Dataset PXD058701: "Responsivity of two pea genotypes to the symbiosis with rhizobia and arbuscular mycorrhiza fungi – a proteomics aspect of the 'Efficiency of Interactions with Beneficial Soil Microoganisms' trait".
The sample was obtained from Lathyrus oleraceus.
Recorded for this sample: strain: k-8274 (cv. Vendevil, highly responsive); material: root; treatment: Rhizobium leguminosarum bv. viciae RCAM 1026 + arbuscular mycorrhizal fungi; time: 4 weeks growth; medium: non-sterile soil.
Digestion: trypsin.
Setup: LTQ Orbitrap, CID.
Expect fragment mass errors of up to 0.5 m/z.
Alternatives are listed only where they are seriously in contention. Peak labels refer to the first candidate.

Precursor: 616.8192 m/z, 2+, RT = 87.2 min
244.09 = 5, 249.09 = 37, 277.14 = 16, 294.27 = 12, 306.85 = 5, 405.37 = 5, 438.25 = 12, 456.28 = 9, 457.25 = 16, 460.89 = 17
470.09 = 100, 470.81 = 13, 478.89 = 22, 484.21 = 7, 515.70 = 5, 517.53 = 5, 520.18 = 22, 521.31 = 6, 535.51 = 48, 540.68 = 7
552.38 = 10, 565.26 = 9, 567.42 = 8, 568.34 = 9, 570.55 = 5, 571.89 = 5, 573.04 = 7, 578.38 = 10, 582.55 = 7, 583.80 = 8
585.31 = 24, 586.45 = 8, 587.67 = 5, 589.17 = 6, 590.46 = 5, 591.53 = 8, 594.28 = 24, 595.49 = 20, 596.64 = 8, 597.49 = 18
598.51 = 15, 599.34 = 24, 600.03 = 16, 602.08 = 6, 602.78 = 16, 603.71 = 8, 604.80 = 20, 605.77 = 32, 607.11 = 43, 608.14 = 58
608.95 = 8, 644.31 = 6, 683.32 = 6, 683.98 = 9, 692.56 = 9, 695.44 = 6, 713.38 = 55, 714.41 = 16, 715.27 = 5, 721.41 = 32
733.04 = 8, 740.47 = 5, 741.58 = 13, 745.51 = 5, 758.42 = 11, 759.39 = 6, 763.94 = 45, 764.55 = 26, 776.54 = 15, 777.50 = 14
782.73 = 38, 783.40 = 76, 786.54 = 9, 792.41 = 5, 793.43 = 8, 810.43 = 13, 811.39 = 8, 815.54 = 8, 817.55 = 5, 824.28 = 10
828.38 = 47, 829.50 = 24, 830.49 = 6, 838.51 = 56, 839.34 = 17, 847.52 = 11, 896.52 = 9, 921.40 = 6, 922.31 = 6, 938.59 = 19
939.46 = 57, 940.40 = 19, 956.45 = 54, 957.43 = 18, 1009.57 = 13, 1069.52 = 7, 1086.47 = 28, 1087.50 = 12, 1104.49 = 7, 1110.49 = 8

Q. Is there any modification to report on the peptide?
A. None to report.

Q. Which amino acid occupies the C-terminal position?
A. Lysine (K).

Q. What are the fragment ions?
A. 294.27: y2 | 457.25: y3 | 585.31: y4 | 713.38: y5 | 828.38: y6 | 956.45: y7 | 478.89: y7^2 | 535.51: y8^2 | 277.14: b2 | 520.18: b4 | 939.46: b7 | 1086.47: b8 | 758.42: b6-H2O | 921.40: b7-H2O | 922.31: b7-NH3 | 249.09: a2 | 608.14: parent-H2O^2 | 521.31: b4 iso1 | 586.45: y4 iso1 | 714.41: y5 iso1 | 829.50: y6 iso1 | 940.40: b7 iso1 | 957.43: y7 iso1 | 1087.50: b8 iso1

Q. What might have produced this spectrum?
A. YLQDKQYFK
Chance of being right: 99%

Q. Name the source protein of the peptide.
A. FAD-binding PCMH-type domain-containing protein (KIW84_063536, A0A9D4W9T6, Pisum sativum), residues 370 to 378.

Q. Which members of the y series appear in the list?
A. y2, y3, y4, y5, y6, y7 and y8.

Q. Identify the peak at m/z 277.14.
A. What appears at m/z 277.14 is b2, namely the first 2 residues (YL), charge 1+.